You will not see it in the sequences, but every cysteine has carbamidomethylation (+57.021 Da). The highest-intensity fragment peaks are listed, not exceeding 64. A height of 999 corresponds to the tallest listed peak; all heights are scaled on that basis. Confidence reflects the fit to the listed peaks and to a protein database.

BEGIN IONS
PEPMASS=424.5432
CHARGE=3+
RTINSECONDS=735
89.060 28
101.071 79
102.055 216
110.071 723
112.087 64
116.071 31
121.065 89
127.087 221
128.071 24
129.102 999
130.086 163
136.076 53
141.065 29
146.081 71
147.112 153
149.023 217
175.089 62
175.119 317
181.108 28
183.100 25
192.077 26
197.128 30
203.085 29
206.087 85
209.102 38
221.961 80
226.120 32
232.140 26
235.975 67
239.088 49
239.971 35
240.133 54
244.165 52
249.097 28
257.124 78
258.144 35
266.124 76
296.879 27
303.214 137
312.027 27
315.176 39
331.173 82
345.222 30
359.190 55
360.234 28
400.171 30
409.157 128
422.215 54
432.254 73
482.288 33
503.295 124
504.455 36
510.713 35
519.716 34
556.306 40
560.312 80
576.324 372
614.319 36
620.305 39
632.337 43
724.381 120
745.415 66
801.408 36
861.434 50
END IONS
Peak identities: 110.071 immonium H | 175.119 y1 | 724.381 y6 | 101.071 immonium Q | 112.087 immonium R-NH3 | 175.089 a2 | 861.434 y7 | 482.288 y4 | 345.222 y3 | 203.085 b2 | 232.140 y2
Candidate peptides:
#1 AMAHHNQHLGR | 99%
Monoisotopic mass: 1270.6102 Da
Source protein: Putative heterogeneous nuclear ribonucleoprotein (Hnrnp) (A0A3Q0KU69)
Location: 62-72
Taxon: Schistosoma mansoni
Measured neutral mass: 1270.608 Da
Residues whose order the peaks leave open: A1-M2, A3-H4, N6-Q7

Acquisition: The sample was taken from Schistosoma mansoni. Experimental condition: material: male posterior third (back end); time: adult, 45 days after mouse infection; sex: male. The digesting enzyme was trypsin.